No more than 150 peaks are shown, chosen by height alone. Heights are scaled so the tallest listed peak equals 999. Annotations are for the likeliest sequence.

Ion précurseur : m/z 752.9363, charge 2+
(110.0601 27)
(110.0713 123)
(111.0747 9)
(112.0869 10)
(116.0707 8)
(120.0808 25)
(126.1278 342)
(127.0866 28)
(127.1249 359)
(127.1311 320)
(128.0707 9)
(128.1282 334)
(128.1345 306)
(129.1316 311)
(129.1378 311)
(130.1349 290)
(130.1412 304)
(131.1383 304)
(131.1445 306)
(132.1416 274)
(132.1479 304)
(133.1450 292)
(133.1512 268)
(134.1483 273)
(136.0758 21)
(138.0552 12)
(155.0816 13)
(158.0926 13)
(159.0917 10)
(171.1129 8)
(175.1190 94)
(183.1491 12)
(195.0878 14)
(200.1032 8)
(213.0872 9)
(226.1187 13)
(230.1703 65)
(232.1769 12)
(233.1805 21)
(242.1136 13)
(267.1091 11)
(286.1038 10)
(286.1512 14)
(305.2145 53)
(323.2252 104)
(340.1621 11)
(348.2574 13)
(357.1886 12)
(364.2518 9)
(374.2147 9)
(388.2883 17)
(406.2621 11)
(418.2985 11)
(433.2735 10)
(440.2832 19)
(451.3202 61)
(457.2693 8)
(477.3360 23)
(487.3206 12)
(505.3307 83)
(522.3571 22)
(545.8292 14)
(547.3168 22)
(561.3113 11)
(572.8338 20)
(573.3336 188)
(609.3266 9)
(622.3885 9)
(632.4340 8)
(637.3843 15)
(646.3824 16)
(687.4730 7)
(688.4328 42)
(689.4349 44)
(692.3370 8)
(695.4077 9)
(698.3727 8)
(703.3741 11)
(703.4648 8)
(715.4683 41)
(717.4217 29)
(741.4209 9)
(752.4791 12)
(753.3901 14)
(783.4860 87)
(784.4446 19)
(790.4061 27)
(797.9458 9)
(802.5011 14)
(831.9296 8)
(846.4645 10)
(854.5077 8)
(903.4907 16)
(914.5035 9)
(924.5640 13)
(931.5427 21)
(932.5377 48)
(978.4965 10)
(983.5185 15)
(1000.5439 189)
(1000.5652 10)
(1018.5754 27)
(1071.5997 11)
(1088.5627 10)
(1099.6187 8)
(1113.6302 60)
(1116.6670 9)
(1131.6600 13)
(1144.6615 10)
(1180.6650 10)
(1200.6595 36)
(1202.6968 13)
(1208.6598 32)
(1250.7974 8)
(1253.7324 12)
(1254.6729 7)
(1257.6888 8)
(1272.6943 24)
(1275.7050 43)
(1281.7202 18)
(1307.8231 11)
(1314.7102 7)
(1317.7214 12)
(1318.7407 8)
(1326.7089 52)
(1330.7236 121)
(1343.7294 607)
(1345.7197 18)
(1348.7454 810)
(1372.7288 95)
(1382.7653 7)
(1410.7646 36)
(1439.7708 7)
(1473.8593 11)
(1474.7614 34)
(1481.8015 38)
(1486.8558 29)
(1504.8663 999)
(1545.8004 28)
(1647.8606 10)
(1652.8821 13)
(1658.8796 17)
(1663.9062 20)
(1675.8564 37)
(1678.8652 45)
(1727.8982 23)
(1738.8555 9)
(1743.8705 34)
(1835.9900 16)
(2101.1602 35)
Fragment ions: 175.1190 y(1) | 374.2147 y(3) | 703.3741 y(6) | 790.4061 y(7) | 903.4907 y(8) | 1000.5439 y(9) | 1113.6302 y(10) | 505.3307 b(2) | 715.4683 b(4) | 802.5011 b(5) | 931.5427 b(6) | 1018.5754 b(7) | 1131.6600 b(8) | 1202.6968 b(9) | 158.0926 y(1)-17 | 286.1512 y(2)-17 | 357.1886 y(3)-17 | 983.5185 y(9)-17 | 487.3206 b(2)-18 | 1000.5652 b(7)-18 | 364.2518 a(1) | 477.3360 a(2) | 687.4730 a(4) | 1504.8663 p | 112.0869 imm(R-17) | 305.2145 cleaved tag | 126.1278 reporter ion | 127.1249 reporter ion | 127.1311 reporter ion | 128.1282 reporter ion | 128.1345 reporter ion | 129.1316 reporter ion | 129.1378 reporter ion | 130.1349 reporter ion | 130.1412 reporter ion | 131.1383 reporter ion | 131.1445 reporter ion | 132.1416 reporter ion | 132.1479 reporter ion | 133.1450 reporter ion | 133.1512 reporter ion | 134.1483 reporter ion
Proposed sequence: (tmtpro)-SLPISESLAQR - good
Modifications: a TMTpro tag on the N-terminus | Monoisotopic mass: 1503.8581 Da | Bond coverage: 10 of 10 | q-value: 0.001 | Specificity: one end was not made by the enzyme

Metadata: Organism(s): Rattus norvegicus. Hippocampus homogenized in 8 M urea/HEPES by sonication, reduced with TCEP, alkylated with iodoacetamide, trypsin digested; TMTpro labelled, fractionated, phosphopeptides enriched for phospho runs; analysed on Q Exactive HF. Experimental condition: material: hippocampus; time: young adult (8 weeks old at start); tmt mix: ethanol gavage and water gavage rats; fraction: 5. Enzyme: trypsin. Instrument for these spectra: Q Exactive HF.